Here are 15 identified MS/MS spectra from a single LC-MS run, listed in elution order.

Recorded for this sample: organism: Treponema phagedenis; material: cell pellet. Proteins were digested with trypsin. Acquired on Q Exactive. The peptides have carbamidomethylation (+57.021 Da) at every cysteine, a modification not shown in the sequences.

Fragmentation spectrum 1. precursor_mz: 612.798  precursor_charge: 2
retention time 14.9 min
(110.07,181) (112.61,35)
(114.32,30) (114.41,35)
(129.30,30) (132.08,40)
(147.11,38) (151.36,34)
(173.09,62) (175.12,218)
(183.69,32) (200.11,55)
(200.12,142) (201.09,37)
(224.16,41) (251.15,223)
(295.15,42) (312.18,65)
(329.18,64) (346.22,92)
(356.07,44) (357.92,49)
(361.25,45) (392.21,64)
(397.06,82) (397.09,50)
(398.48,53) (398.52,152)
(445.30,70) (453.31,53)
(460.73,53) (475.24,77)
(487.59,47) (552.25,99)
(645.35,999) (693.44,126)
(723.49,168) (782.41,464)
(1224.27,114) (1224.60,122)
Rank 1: AENQHGIYHR - 99%
Fragment ions:
y1: 175.12
y2: 312.18
y3: 475.24
y5: 645.35
y6: 782.41
b2: 201.09
y2-17: 295.15
a2: 173.09
Imm-H: 110.07

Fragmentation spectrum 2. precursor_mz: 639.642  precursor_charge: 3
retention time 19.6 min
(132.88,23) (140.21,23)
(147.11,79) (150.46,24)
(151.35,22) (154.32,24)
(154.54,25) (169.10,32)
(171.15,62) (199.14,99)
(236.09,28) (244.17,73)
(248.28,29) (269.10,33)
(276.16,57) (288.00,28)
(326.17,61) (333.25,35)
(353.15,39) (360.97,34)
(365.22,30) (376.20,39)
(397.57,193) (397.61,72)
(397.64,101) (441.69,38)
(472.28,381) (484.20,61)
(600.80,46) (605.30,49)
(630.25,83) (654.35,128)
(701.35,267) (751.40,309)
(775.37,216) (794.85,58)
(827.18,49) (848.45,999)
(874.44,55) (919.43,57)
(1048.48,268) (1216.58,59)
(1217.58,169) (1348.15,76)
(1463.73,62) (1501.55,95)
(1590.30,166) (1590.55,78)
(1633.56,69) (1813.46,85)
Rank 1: ISKEENPAEEDEKEAAK - 90%
Fragment ions:
y1: 147.11
y8: 919.43
y9: 1048.48
y11: 1216.58
y14^2+: 794.85
b6: 701.35

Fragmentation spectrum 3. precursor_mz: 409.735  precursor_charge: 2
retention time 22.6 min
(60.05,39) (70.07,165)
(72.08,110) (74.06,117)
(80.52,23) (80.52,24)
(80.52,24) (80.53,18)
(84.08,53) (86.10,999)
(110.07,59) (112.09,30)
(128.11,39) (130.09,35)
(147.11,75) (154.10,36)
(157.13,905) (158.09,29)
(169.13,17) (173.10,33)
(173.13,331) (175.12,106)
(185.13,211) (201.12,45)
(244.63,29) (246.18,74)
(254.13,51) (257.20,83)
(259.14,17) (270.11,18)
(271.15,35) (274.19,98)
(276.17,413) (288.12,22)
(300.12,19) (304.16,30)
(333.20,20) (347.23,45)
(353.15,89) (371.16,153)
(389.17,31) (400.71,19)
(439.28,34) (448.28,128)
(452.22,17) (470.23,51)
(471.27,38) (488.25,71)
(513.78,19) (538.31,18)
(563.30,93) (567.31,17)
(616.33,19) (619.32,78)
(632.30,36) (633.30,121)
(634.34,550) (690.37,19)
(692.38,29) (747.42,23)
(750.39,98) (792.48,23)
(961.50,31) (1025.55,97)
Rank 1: ALADTTVK - 99%
Fragment ions:
y1: 147.11
y2: 246.18
y3: 347.23
y4: 448.28
y5: 563.30
y6: 634.34
y7: 747.42
b2: 185.13
y1-17: 130.09
y6-18: 616.33
a2: 157.13
int(TV-28): 173.13
int(TV): 201.12
int(ADT-18): 270.11
int(ADT): 288.12
int(ADTT): 389.17
Imm-V: 72.08
Imm-T: 74.06
Imm-K-17: 84.08
Imm-L/I: 86.10

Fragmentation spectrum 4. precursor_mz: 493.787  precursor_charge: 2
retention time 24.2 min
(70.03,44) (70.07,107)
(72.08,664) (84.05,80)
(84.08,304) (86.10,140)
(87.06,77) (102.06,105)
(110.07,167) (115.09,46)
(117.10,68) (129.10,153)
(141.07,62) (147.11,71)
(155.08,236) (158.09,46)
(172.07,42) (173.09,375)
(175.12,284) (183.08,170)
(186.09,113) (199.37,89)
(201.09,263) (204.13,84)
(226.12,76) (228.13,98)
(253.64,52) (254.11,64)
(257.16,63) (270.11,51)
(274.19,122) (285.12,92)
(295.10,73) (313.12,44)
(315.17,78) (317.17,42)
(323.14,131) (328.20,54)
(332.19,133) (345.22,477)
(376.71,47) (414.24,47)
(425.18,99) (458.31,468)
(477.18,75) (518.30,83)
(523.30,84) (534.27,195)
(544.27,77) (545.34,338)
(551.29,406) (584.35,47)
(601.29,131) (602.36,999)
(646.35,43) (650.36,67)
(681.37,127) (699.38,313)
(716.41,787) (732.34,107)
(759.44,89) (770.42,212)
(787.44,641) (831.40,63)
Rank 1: VQIQSVQGK - 90%
Fragment ions:
y1: 147.11
y2: 204.13
y3: 332.19
y5: 518.30
y6: 646.35
y7: 759.44
b2: 228.13
y1-18: 129.10
y3-17: 315.17
y4-17: 414.24
Imm-V: 72.08
Imm-Q-17: 84.05
Imm-K-17: 84.08
Imm-L/I: 86.10
Probable second peptide in the scan: EAANGSLAVR/2 at m/z 494.27, with y1 175.12, b2 201.09, y2 274.19, y3 345.22, y4 458.31, y5 545.34, y6 602.36, y7 716.41, y8 787.44

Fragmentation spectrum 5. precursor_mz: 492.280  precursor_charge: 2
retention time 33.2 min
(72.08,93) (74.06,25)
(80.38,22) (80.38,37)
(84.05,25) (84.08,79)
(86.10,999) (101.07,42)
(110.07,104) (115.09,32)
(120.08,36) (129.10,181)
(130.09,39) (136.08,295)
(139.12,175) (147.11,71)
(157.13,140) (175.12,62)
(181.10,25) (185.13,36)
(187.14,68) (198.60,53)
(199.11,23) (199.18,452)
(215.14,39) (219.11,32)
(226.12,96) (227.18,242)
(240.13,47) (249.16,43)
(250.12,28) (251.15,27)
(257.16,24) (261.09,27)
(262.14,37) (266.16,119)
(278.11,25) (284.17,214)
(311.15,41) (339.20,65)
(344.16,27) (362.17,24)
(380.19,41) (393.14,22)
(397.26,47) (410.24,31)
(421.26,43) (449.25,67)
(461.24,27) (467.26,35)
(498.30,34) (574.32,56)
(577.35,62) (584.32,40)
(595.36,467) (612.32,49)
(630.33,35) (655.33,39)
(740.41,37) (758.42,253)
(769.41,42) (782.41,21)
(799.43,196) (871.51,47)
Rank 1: ALPQLAQKD - 95%
Fragment ions:
y2: 262.14
y4: 461.24
y5: 574.32
y7: 799.43
b2: 185.13
b4: 410.24
y7-17: 782.41
a2: 157.13
int(LPQ): 339.20
Imm-Q-17: 84.05
Imm-K-17: 84.08
Imm-L/I: 86.10
Imm-Q: 101.07
Probable second peptide in the scan: ILYPTIHK/2 at m/z 492.80, with y1 147.11, b2 227.18, y2 284.17, y3 397.26, y4 498.30, y5 595.36, y6 758.42, y7 871.51

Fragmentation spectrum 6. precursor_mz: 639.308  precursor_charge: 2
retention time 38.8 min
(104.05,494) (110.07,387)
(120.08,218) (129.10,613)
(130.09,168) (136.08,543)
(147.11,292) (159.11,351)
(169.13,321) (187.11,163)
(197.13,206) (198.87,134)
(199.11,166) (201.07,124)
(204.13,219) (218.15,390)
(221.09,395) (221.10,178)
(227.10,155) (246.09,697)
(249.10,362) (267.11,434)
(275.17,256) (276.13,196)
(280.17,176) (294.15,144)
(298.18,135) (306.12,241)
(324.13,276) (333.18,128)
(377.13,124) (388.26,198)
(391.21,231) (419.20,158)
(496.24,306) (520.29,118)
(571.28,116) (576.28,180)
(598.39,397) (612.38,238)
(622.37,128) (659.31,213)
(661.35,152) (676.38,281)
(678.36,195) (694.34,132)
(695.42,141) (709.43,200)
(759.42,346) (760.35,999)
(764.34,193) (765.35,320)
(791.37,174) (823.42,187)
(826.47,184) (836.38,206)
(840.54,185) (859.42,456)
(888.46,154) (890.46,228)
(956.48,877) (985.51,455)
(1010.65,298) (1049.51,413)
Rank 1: YGTPVTYYDAK - 99%
Fragment ions:
y1: 147.11
y2: 218.15
y3: 333.18
y4: 496.24
y5: 659.31
y6: 760.35
y7: 859.42
y8: 956.48
b2: 221.09
y1-18: 129.10
y1-17: 130.09
a3: 294.15
int(TPV-18): 280.17
int(TPV): 298.18
Imm-Y: 136.08
Probable second peptide in the scan: EHGIIQPIIAGK/2 at m/z 638.38, with y2 204.13, b2 267.11, y3 275.17, b3 324.13, y4 388.26, y6 598.39, b6 678.36

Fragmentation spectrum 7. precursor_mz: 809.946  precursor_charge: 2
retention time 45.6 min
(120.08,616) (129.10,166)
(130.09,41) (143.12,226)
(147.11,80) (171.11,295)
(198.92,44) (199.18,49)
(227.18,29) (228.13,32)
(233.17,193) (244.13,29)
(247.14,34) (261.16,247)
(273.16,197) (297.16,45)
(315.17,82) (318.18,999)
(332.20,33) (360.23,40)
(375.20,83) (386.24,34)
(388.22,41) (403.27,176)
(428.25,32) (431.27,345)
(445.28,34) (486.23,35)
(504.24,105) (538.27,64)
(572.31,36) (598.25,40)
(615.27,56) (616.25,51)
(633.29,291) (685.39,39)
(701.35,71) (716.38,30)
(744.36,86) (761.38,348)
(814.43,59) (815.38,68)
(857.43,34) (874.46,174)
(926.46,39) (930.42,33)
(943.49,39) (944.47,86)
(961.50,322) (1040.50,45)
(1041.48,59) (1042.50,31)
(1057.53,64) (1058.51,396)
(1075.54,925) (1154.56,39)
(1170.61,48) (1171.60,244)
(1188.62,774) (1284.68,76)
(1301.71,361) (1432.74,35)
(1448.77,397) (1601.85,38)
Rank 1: AVFLINSLKEENNK - 99%
Fragment ions:
y1: 147.11
y2: 261.16
y3: 375.20
y4: 504.24
y5: 633.29
y6: 761.38
y7: 874.46
y8: 961.50
y9: 1075.54
y9^2+: 538.27
y10: 1188.62
y11: 1301.71
y12: 1448.77
b2: 171.11
b3: 318.18
b4: 431.27
y1-18: 129.10
y1-17: 130.09
y2-17: 244.13
y4-18: 486.23
y5-18: 615.27
y5-17: 616.25
y6-17: 744.36
y7-17: 857.43
y8-18: 943.49
y8-17: 944.47
y9-18: 1057.53
y9-17: 1058.51
y10-18: 1170.61
y10-17: 1171.60
y11-17: 1284.68
y12-17^2+: 716.38
a2: 143.12
a4: 403.27
int(LI-28): 199.18
int(LI): 227.18
int(IN): 228.13
int(VF): 247.14
int(INS-18): 297.16
int(INS): 315.17
int(VFL): 360.23
int(LINS): 428.25
Imm-F: 120.08

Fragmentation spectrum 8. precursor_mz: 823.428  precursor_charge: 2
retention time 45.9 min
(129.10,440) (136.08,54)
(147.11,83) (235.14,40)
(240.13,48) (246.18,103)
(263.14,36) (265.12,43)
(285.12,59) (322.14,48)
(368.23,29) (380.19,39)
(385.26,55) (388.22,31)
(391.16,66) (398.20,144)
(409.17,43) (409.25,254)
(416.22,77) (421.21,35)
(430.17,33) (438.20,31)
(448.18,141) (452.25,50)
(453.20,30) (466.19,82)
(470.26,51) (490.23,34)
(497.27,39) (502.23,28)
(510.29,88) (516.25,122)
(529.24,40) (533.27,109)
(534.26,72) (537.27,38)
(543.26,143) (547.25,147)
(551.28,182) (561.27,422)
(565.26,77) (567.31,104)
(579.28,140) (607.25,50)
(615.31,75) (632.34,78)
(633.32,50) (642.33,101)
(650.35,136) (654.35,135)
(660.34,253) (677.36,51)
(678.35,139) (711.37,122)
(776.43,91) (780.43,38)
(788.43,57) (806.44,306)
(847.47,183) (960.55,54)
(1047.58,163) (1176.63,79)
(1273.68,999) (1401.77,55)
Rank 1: DEKPESIAVYEPIR - 99%
Fragment ions:
y3: 385.26
y5: 677.36
y6: 776.43
y7: 847.47
y8: 960.55
y9: 1047.58
y10: 1176.63
y11: 1273.68
y12: 1401.77
y3-17: 368.23
y4-17: 497.27
y5-17: 660.34
b4-17: 453.20
Imm-Y: 136.08

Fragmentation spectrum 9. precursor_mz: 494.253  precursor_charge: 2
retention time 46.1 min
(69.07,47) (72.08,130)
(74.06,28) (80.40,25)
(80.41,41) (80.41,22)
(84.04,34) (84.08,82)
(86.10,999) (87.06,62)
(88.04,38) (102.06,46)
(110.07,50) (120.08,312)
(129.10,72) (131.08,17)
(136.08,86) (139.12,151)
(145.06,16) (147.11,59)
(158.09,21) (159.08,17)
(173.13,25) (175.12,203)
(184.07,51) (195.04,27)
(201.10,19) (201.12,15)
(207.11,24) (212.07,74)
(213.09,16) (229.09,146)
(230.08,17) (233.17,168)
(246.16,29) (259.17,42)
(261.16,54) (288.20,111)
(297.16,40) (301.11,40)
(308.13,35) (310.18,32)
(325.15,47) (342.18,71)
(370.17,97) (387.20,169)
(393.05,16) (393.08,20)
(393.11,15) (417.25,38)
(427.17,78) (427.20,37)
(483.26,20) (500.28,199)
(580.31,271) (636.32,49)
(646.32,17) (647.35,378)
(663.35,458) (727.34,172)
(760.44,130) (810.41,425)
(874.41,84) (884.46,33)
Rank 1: IFM[Oxidation]YELR - 99%
Fragment ions:
y1: 175.12
y2: 288.20
y3: 417.25
y4: 580.31
y5: 727.34
y6: 874.41
b2: 261.16
y1-17: 158.09
y5-64: 663.35
y6-64: 810.41
a2: 233.17
Imm-E-18: 84.04
Imm-L/I: 86.10
Imm-E: 102.06
Imm-F: 120.08
Imm-Y: 136.08
Probable second peptide in the scan: NNLFLPDR/2 at m/z 494.77, with b2 229.09, b3 342.18, y3 387.20, y4 500.28, y5 647.35, y6 760.44

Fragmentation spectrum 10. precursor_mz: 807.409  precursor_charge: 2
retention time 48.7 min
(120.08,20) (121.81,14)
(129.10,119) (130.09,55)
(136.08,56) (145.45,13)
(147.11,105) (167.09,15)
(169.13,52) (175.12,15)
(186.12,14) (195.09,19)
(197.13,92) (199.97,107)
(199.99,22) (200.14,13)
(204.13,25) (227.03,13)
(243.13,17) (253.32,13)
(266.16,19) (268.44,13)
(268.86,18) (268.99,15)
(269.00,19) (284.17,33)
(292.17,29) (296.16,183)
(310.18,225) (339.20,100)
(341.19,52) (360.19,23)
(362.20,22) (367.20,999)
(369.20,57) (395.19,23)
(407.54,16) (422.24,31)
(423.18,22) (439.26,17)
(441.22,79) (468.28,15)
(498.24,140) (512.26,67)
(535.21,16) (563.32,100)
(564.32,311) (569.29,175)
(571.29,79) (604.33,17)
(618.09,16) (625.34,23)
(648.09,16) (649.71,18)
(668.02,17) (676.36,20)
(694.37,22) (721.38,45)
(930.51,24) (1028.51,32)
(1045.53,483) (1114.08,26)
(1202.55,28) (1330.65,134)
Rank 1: REGIDFIVDPMGHK - 90%
Fragment ions:
y1: 147.11
y2: 284.17
y3: 341.19
y5: 569.29
b5: 571.29
b8: 930.51
b9: 1045.53
b12: 1330.65
y1-18: 129.10
y1-17: 130.09
y2-18: 266.16
b9-17: 1028.51
int(PMGH): 423.18
Imm-F: 120.08

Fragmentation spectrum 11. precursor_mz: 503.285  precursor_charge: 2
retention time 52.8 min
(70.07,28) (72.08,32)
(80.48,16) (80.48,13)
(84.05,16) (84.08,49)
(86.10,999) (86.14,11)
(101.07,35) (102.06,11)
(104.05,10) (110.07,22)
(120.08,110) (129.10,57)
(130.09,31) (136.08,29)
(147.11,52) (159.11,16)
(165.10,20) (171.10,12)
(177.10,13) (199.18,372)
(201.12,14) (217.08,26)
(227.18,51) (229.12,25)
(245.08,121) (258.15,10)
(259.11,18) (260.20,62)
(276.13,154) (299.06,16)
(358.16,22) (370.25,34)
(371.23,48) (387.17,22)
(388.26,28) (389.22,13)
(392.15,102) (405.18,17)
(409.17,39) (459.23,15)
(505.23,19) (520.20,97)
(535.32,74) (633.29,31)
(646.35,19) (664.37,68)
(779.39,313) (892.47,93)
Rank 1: LLDEFQIK - 99%
Fragment ions:
y1: 147.11
y2: 260.20
y3: 388.26
y4: 535.32
y5: 664.37
y6: 779.39
y7: 892.47
b2: 227.18
y1-18: 129.10
y1-17: 130.09
y3-18: 370.25
y3-17: 371.23
y5-18: 646.35
a2: 199.18
int(LD-28): 201.12
int(DE-28): 217.08
int(LD): 229.12
int(DE): 245.08
int(FQ): 276.13
int(LDE): 358.16
int(EFQ-18): 387.17
int(FQI): 389.22
int(DEF): 392.15
int(EFQ): 405.18
int(LDEF): 505.23
int(DEFQ): 520.20
Imm-E-18: 84.05
Imm-K-17: 84.08
Imm-L/I: 86.10
Imm-Q: 101.07
Imm-E: 102.06
Imm-F: 120.08

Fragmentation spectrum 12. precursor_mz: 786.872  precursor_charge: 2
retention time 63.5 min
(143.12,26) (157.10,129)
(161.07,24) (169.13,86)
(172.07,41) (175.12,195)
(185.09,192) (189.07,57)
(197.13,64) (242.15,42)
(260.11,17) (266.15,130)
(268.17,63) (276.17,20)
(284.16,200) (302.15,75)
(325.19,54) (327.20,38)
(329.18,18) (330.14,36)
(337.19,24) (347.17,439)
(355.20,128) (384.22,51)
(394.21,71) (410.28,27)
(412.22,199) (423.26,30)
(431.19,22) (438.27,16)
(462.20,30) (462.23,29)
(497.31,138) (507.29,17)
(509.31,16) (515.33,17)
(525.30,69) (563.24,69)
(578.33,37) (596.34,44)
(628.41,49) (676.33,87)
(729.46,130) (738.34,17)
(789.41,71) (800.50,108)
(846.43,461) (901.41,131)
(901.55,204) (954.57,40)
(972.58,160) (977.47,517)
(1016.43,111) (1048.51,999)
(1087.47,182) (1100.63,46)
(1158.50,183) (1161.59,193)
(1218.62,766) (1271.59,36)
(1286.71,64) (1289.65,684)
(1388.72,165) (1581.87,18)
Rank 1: GMLLAADYFEGETR - 90%
Fragment ions:
y1: 175.12
y2: 276.17
y4: 462.23
y6: 738.34
y7: 901.41
y8: 1016.43
y9: 1087.47
y10: 1158.50
y11: 1271.59
b2: 189.07
b3: 302.15
a2: 161.07

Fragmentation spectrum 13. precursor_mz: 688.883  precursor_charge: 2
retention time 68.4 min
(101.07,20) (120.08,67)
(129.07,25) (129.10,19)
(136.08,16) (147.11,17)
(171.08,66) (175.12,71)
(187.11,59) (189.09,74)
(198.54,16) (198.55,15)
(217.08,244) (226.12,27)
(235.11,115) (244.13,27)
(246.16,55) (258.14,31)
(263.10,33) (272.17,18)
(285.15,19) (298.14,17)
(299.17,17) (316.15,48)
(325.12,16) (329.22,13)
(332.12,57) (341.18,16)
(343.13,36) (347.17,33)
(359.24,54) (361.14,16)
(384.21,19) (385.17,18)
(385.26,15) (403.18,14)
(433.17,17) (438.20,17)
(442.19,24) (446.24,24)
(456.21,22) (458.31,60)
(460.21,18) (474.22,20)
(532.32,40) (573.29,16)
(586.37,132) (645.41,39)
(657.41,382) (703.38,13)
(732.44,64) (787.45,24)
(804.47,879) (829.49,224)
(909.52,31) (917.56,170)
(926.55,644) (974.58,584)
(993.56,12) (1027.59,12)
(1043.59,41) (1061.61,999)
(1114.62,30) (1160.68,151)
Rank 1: TDVSGLFAQVIAR - 99%
Fragment ions:
y1: 175.12
y2: 246.16
y3: 359.24
y4: 458.31
y5: 586.37
y6: 657.41
y7: 804.47
y8: 917.56
y9: 974.58
y10: 1061.61
y11: 1160.68
b2: 217.08
b3: 316.15
b4: 403.18
b5: 460.21
b6: 573.29
y7-17: 787.45
b3-18: 298.14
b4-18: 385.17
b5-18: 442.19
a2: 189.09
int(VS): 187.11
int(VSG-18): 226.12
int(VSG): 244.13
int(SGL): 258.14
int(AQV): 299.17
int(FAQ): 347.17
int(FAQV): 446.24
Imm-Q: 101.07
Imm-F: 120.08
Probable second peptide in the scan: DFSTPPSIFLPR/2 at m/z 688.86, with b2 263.10, y2 272.17, y3 385.26, y4 532.32, y5 645.41, y6 732.44, y7 829.49, y8 926.55, y9 1027.59, y10 1114.62

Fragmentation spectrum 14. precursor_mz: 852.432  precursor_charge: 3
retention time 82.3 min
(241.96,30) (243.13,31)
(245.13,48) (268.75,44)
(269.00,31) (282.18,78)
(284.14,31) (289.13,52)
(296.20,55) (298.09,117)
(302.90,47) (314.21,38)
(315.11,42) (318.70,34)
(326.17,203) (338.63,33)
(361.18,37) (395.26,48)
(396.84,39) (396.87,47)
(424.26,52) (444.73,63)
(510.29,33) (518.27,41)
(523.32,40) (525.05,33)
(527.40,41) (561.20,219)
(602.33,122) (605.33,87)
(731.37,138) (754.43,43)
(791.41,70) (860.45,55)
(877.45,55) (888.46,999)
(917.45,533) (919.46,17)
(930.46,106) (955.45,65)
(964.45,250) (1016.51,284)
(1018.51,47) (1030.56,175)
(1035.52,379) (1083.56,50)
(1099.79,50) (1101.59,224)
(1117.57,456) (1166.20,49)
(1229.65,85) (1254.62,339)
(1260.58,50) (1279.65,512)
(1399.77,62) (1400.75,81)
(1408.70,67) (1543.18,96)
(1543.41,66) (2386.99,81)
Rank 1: IINTVYSLEDQPFFPWTESLR - 90%
Fragment ions:
y5: 605.33
y6: 791.41
y7: 888.46
y7^2+: 444.73
y8: 1035.52
y8^2+: 518.27
y10: 1279.65
y15-18^2+: 917.45
b4-18: 424.26
b5-18: 523.32
int(LE): 243.13
int(PF): 245.13
int(PW): 284.14

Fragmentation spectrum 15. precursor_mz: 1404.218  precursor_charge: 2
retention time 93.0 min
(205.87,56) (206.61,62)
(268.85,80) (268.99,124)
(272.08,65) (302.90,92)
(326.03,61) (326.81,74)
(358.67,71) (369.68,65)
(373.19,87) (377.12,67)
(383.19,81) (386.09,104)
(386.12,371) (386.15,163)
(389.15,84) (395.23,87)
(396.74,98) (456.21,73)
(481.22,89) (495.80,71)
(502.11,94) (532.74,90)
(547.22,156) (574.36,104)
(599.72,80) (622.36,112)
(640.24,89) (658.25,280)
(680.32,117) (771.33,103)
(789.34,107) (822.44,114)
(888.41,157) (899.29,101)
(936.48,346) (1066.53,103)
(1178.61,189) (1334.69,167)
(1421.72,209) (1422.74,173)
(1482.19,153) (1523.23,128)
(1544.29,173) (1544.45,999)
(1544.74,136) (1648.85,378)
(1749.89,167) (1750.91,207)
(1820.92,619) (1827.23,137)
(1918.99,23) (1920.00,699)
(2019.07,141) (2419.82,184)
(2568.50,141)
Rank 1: ELGTDCLVVATGGLSGVLENAENLFTK - 90%
Fragment ions:
y3: 395.23
y5: 622.36
y7: 822.44
y8: 936.48
y10: 1178.61
y12: 1334.69
y13: 1421.72
y16: 1648.85
y17: 1749.89
y18: 1820.92
y19: 1920.00
y20: 2019.07
b7: 789.34
b8: 888.41
b4-18: 383.19
b6-18: 658.25
b7-18: 771.33
int(CLV): 373.19
int(DCL): 389.15